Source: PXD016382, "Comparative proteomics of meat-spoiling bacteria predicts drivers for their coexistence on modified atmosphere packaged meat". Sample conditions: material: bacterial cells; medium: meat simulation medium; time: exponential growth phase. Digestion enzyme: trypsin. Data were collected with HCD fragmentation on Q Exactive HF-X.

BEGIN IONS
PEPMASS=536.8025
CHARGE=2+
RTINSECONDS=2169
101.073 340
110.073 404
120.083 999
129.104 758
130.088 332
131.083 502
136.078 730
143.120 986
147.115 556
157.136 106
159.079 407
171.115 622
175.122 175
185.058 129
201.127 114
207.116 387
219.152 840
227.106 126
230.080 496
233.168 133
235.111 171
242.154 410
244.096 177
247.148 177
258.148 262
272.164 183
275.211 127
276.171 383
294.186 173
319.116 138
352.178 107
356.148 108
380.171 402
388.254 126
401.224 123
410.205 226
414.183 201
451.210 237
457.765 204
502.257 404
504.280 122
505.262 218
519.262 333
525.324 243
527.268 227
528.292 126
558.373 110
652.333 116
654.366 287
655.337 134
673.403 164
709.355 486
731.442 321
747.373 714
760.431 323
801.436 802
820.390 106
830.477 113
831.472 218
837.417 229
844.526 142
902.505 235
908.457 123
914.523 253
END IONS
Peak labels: y1 +K (147.115); y4 +HLQ (525.324); y5 +E (654.366); y6 +F (801.436); y6++ (401.224); y7 +I (914.523); y7++ (457.765); b2 +SA (159.079); b3 +I (272.164); y1-H2O (129.104); y1-NH3 (130.088); y2-NH3 (258.148); a2 (131.083); parent-NH3++ (528.292); int(FEH) (414.183); int(IFEH) (527.268); immonium Q (101.073); immonium H (110.073); immonium F (120.083)
Proposed sequence: SAIFEHLQK
Assignment confidence: 0.99
Formula: C49H77N13O14; Explained intensity: 37%; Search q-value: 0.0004; Measured neutral mass: 1071.590 Da
Likely interfering peptide: GIAASDGVAIAK (2+, m/z 536.81): b2 (171.115); b3 (242.154); y6 (558.373); y8 (760.431); y9 (831.472); y10 (902.505)